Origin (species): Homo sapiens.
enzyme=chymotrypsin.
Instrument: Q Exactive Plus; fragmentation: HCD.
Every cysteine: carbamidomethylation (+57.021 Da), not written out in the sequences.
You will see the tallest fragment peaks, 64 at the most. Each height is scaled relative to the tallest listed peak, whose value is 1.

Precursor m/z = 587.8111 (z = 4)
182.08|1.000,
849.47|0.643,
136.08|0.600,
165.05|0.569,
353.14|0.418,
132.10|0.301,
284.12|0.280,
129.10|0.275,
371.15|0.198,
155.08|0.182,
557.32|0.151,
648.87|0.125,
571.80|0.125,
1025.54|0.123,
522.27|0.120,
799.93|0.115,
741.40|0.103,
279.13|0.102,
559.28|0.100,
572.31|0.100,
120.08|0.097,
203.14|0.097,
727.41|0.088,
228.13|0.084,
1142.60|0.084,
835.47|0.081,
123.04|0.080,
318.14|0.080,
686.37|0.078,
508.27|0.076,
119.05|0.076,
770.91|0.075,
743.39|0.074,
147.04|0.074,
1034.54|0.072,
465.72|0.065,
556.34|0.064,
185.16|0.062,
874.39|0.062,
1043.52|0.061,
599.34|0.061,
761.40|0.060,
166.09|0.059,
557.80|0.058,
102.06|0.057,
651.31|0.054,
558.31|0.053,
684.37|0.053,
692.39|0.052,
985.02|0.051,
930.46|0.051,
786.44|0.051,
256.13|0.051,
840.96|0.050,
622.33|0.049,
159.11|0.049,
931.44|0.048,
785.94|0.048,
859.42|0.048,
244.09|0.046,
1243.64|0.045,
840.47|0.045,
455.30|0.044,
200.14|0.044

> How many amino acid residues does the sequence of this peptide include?
The peptide is 21 residues long.

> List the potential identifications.
ICRGKEDALVTKNLVPGESVY
How sure: near certain

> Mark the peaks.
182.08,y1
849.47,b15^2
136.08,immonium Y
284.12,internal PGE
371.15,internal PGES
155.08,internal PG
571.80,b10^2
1025.54,b19-18^2
522.27,b9^2
799.93,b14^2
228.13,internal NL
1142.60,b10
686.37,b12^2
743.39,b13^2
1034.54,b19^2
465.72,b8^2
1043.52,b9
102.06,immonium E
840.96,b15-17^2
622.33,b11^2
859.42,b7
1243.64,b11
840.47,b15-18^2
455.30,internal KNLV
200.14,internal NL-28

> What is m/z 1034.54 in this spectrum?
It is b19^2 at m/z 1034.54: the first 19 residues (ICRGKEDALVTKNLVPGES), charge 2+.

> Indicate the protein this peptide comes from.
rRNA 2'-O-methyltransferase fibrillarin (FBL, P22087), residues 98 to 118.